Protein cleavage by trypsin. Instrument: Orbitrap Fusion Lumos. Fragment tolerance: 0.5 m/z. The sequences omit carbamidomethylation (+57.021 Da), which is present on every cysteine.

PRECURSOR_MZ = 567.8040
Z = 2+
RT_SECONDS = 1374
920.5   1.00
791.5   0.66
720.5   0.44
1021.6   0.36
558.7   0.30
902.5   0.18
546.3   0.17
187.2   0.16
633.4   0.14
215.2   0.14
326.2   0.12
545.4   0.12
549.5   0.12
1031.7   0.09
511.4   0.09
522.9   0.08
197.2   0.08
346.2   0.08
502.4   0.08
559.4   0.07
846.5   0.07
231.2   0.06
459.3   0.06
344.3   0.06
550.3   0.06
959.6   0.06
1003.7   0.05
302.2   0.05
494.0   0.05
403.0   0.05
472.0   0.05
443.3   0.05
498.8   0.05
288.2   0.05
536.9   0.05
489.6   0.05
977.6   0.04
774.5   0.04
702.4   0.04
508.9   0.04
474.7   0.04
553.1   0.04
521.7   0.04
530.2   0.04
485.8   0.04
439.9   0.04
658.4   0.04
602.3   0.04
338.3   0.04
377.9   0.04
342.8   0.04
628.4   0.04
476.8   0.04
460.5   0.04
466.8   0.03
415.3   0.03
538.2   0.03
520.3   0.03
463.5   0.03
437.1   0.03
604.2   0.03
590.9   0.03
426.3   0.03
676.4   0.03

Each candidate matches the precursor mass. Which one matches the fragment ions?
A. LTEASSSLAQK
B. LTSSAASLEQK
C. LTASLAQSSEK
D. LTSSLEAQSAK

A, namely LTEASSSLAQK.

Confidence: very high
Annotation: a2 187.2, b2-H2O 197.2, b2 215.2, b3-H2O 326.2, b3 344.3, y3 346.2, b4 415.3, y4 459.3, y10^2+ 511.4, y5 546.3, precursor-H2O^2+ 558.7, y6 633.4, b7-H2O 658.4, b7 676.4, y7-H2O 702.4, y7 720.5, y8-NH3 774.5, y8 791.5, y9-H2O 902.5, y9 920.5, y10 1021.6